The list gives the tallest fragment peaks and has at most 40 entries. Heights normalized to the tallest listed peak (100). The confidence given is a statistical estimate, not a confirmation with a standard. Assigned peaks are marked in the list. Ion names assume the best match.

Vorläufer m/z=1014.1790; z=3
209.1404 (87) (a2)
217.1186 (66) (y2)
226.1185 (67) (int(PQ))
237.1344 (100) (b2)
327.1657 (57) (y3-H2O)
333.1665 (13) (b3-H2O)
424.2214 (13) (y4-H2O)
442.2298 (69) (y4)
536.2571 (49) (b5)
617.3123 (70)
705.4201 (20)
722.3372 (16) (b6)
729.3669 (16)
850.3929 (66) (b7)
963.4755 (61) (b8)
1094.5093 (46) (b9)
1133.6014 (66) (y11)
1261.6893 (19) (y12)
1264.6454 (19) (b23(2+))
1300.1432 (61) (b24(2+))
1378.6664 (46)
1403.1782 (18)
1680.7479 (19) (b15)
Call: HVNGQWQIMAGQNTDVKPRPQAAAPQTP - 0.90
Modifications: none
Formula: C131H206N42O40S
Theoretical neutral mass: 3039.5097 Da
Matched intensity: 84%
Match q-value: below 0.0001
Measured neutral mass: 3039.515 Da
Order not fixed by the main ion series: H1-V2, N3-Q5, A10-D15, P18-A23, P25-Q26, T27-P28

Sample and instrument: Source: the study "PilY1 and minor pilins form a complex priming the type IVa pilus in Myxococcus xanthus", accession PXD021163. The sample was obtained from Myxococcus xanthus DK 1622. The sample: strain: DK1622 derivative. Digestion: trypsin. For these measurements the instrument was Q Exactive.